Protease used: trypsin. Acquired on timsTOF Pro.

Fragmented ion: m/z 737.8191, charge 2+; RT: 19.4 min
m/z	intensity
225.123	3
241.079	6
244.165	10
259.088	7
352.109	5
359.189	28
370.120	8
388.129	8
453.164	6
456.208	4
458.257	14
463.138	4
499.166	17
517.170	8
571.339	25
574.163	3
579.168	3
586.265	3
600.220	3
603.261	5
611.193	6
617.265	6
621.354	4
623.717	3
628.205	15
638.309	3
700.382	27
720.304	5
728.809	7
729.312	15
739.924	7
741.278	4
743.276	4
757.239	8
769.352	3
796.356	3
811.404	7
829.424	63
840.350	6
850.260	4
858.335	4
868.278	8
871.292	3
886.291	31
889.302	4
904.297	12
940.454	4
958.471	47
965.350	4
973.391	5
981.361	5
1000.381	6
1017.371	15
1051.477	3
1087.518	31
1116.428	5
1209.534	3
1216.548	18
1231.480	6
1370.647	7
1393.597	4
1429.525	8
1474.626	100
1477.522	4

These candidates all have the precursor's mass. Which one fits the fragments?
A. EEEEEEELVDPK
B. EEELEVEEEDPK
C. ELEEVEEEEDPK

Selected: A, EEEEEEELVDPK. Count the b and y ions that match: 15 for A, 7 for B and 3 for C.

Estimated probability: 99%
Ions assigned: b2-H2O at 241.079 | y2 at 244.165 | b2 at 259.088 | y3 at 359.189 | b3-H2O at 370.120 | b3 at 388.129 | y4 at 458.257 | b4-H2O at 499.166 | b4 at 517.170 | y5 at 571.339 | b5-H2O at 628.205 | y6 at 700.382 | prec-H2O++ at 728.809 | prec-NH3++ at 729.312 | b6-H2O at 757.239 | y7-H2O at 811.404 | y7 at 829.424 | b7-H2O at 886.291 | b7 at 904.297 | y8-H2O at 940.454 | y8 at 958.471 | b8 at 1017.371 | y9 at 1087.518 | b9 at 1116.428 | y10 at 1216.548 | b10 at 1231.480 | prec at 1474.626